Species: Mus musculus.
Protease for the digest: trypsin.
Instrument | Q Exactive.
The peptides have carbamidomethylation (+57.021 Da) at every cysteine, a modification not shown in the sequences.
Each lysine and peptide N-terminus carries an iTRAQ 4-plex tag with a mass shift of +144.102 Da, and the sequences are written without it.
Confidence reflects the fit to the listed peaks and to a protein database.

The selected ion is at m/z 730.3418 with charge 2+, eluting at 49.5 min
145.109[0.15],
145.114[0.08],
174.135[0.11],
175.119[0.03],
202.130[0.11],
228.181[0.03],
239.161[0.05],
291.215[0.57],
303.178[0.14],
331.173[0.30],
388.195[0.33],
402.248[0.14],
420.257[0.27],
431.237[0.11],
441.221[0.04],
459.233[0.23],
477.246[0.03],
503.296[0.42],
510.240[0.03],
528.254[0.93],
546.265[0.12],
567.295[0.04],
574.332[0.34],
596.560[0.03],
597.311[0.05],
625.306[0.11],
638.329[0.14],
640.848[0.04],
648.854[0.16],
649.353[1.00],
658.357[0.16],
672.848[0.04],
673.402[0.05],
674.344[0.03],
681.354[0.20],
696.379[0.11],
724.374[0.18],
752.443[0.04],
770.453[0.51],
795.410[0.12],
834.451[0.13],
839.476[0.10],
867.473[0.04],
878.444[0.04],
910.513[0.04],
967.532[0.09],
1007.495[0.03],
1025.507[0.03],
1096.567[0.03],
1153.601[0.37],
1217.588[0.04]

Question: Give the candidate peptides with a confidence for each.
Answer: GGEAS(ph)WEVEK (0.98)

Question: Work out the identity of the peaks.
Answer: 291.215 is y(1) | 420.257 is y(2) | 834.451 is y(5) | 202.130 is b(1) | 388.195 is b(3) | 459.233 is b(4) | 402.248 is y(2)-H2O | 441.221 is b(4)-H2O | 528.254 is b(5)-H3PO4 | 174.135 is a(1) | 431.237 is a(4) | 681.354 is precursor-H3PO4²⁺ | 145.109 is intact tag

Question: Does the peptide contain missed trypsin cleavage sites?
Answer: There are none.